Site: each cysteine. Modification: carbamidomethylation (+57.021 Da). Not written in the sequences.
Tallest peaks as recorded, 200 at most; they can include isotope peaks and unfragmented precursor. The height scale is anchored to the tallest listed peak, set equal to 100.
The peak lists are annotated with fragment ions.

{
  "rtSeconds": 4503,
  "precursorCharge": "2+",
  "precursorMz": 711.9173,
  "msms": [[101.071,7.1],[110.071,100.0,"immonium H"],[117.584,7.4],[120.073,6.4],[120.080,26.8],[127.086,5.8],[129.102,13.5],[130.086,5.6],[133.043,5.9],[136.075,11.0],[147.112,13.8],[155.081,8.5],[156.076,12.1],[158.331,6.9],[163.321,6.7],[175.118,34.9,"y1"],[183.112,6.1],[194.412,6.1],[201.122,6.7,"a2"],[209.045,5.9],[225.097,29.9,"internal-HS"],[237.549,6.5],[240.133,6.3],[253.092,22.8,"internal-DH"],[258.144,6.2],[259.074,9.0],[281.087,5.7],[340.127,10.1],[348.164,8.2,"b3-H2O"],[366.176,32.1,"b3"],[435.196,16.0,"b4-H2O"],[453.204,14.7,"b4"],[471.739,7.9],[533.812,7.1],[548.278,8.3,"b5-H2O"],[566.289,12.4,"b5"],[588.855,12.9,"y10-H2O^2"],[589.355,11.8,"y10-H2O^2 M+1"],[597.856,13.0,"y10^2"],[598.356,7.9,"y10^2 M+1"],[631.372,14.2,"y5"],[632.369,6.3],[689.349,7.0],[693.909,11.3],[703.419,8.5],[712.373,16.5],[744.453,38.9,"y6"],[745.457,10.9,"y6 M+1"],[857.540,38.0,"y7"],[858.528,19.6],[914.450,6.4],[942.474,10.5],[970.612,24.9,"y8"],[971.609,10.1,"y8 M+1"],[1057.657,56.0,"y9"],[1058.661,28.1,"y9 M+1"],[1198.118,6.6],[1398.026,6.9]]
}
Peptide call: IDHSLLITELIR
How sure: 99%
Modifications: none
Formula: C64H111N17O19
Precursor error: -2.9 ppm
Explained intensity: 64%
Backbone bonds with an ion: 7 of 11
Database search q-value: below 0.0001
Organism: Nitrospira moscoviensis
Observed mass: 1421.820 Da

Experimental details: The sample derives from Nitrospira moscoviensis. Experimental condition: run type: fraction series; strain: M-1; genome: NZ_CP011801.1; material: cells; medium: NOB mineral salts medium with nitrite; setting: membrane bioreactor, steady state; extract: soluble protein fraction, high pH reversed-phase fractionated; fraction: high pH fraction 8. Digestion enzyme: trypsin. Analysis was carried out on Q Exactive.